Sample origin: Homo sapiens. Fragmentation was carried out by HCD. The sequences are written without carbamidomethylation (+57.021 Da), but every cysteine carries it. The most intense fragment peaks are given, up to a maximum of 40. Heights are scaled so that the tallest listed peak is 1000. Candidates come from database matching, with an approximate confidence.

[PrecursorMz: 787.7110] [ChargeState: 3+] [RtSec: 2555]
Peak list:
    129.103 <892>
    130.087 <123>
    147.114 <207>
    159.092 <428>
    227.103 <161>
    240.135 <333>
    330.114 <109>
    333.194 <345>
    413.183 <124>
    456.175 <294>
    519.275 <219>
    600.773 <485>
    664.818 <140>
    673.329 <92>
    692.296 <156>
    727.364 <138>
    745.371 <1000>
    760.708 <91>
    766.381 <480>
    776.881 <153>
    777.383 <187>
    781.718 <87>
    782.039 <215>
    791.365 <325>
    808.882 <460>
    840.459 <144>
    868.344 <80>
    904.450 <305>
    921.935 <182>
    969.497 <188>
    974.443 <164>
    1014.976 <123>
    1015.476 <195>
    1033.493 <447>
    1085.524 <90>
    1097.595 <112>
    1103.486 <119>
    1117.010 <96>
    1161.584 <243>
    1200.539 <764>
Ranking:
1. KGETM(+15.99)EVIEKPENDPEWWK [0.99]
PTMs: oxidation on M5 | Calculated mass: 2360.0995 Da | Precursor mass error: +5.0 ppm | Share of listed intensity explained: 90% | Stretches of unproven order: G2-E6, N13-D14, P15-E16
Labelled peaks: 745.371 y5, 129.103 y1-H2O, 1200.539 y9, 600.773 y9++, 766.381 prec-CH4SO+++, 808.882 b14++, 1033.493 b9, 159.092 immonium W, 333.194 y2, 791.365 b7, 904.450 b8, 456.175 int. PEND, 1161.584 b10, 519.275 y3, 782.039 prec-NH3+++, 147.114 y1, 1015.476 b9-H2O, 969.497 b9-CH4SO, 777.383 y12-H2O++ 13C, 921.935 b16++, 974.443 y7, 227.103 int. PE, 692.296 b6, 776.881 y12-H2O++, 664.818 y10++, 727.364 y5-H2O, 413.183 int. PEW, 130.087 y1-NH3, 1014.976 b17++, 1103.486 y8, 1097.595 b10-CH4SO, 1117.010 y18++